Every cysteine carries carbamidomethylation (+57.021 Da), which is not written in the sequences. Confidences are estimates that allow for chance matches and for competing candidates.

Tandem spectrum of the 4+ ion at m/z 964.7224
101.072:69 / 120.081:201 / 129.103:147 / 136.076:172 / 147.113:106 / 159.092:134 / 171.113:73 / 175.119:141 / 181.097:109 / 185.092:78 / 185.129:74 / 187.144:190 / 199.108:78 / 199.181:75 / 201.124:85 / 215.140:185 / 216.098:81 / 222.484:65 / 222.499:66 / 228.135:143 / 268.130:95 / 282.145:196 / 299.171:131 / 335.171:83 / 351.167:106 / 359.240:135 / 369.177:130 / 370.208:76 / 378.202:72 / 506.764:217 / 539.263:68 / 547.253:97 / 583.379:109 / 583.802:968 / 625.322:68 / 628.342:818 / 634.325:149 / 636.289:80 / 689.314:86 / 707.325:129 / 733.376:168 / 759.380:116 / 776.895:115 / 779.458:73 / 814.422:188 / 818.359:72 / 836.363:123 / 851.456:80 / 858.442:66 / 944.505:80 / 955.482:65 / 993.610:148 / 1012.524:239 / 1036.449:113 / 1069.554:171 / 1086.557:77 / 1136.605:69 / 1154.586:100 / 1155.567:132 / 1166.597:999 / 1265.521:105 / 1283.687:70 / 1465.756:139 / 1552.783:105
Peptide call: TLYEEAEEANDLSQQVANLAISPTTPGPTWPGDALR picked at isotope +1
How sure: possible
Also possible: TLYEEAEEANDLSQQVAN[Deamidated]LAISPTTPGPTWPGDALR (unlikely); TLYEEAEEANDLSQ[Deamidated]QVANLAISPTTPGPTWPGDALR (unlikely); TLYEEAEEANDLSQQ[Deamidated]VANLAISPTTPGPTWPGDALR (unlikely)
Source protein: Neurochondrin (NCDN, Q9UBB6)
Peak assignments (best match): 101.072 immonium Q, 136.076 immonium Y, 159.092 immonium W, 171.113 int(VA), 175.119 y1, 181.097 int(PT-H2O), 185.092 int(SP), 185.129 int(LA), 187.144 a2, 199.108 int(PT), 201.124 int(LS), 215.140 b2, 216.098 int(SQ), 228.135 int(QV), 299.171 int(QVA), 359.240 y3, 370.208 int(ANLA), 378.202 b3, 506.764 y9++, 539.263 int(PGPTW), 583.802 y11++, 625.322 y12-H2O++, 628.342 y6, 634.325 y12++, 636.289 b5, 689.314 b6-H2O, 707.325 b6, 733.376 y14++, 776.895 y15++, 814.422 y7, 818.359 b7-H2O, 836.363 b7, 1012.524 y9, 1036.449 b9, 1069.554 y10, 1166.597 y11, 1265.521 b11, 1465.756 y14, 1552.783 y15

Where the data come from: The biological source of the sample is Homo sapiens. The sample: material: kidney tissue; method: LC-MS/MS, Q Exactive HF. Proteolysis: trypsin. How were the ions fragmented? By HCD.